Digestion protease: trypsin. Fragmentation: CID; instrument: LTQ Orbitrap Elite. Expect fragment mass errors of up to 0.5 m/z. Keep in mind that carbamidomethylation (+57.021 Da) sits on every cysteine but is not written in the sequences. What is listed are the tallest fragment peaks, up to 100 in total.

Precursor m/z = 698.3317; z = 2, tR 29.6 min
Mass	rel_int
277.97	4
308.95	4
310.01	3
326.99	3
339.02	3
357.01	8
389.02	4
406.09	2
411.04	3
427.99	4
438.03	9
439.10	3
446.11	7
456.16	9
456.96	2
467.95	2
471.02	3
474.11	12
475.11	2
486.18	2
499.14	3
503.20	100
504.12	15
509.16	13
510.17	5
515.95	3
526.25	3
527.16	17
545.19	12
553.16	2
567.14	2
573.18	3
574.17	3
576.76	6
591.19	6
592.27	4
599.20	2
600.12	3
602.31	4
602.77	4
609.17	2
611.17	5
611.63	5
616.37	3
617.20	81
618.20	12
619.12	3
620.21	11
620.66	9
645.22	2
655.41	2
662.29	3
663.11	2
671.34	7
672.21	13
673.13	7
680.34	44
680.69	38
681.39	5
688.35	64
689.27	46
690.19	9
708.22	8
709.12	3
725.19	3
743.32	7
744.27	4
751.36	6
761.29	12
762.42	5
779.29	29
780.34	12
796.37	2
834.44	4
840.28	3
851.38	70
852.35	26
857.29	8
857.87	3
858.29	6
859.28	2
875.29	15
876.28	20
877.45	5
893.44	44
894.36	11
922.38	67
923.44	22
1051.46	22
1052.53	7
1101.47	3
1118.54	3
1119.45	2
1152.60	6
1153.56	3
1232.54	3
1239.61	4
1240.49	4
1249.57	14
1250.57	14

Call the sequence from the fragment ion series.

The uncharged mass of the precursor at m/z 698.3317 (2+) is 1394.649 Da.

Beginning at water plus a proton (19.018), read the y ions from the C-terminus:
y? 406.09: +387.07 = residues left unassigned
y? 503.20: +97.11 = P
y? 617.20: +114.00 = N
y? 688.35: +71.15 = A
y? 851.38: +163.03 = Y
y? 922.38: +71.00 = A
y? 1051.46: +129.08 = E
y? 1239.61: +188.15 = a gap that fits G + M, or S + T (order open)
Taking the last y ion from MH+ leaves 156.05 = a gap that fits R, or G + V (order open)

b ladder from the N-terminus, baseline proton = 1.007:
b? 474.11: +473.10 = residues left unassigned
b? 545.19: +71.08 = A
b? 708.22: +163.03 = Y
b? 779.29: +71.07 = A
b? 893.44: +114.15 = N
b? 1118.54: +225.10 = a gap that fits K/Q + P (order open)
b? 1249.57: +131.03 = M
Remainder from the last b ion to MH+ minus water: 128.08 = K/Q

Joining the ladders at b 1118.54 and y 406.09: 127.97 = K/Q

Together the steps give (156.05 Da)(188.15 Da)EAYANP(K/Q)M(K/Q), with each open stretch written as its mass.

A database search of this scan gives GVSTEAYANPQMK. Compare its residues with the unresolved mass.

GV weighs 156.090, for the gap of 156.05.
ST weighs 188.080, for the gap of 188.15.
The whole peptide comes to 1394.650 Da, against 1394.649 measured.

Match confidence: 0.99
Identified fragments:
y3: 406.09
a5: 446.11
b5-H2O: 456.16
b5-H2O isotope: 456.96
b5: 474.11
b5 isotope: 475.11
y4-NH3: 486.18
y4: 503.20
y4 isotope: 504.12
b6-H2O: 527.16
b6: 545.19
y5: 617.20
y5 isotope: 618.20
y11^2: 620.21
y6-NH3: 671.34
y6: 688.35
b7: 708.22
b7 isotope: 709.12
a8: 751.36
b8-H2O: 761.29
b8-H2O isotope: 762.42
b8: 779.29
b8 isotope: 780.34
y7: 851.38
y7 isotope: 852.35
b9-H2O: 875.29
b9-NH3: 876.28
b9-NH3 isotope: 877.45
b9: 893.44
b9 isotope: 894.36
y8: 922.38
y8 isotope: 923.44
y9: 1051.46
y9 isotope: 1052.53
b11-NH3: 1101.47
b11: 1118.54
b11 isotope: 1119.45
b12-NH3: 1232.54
y11: 1239.61
b12: 1249.57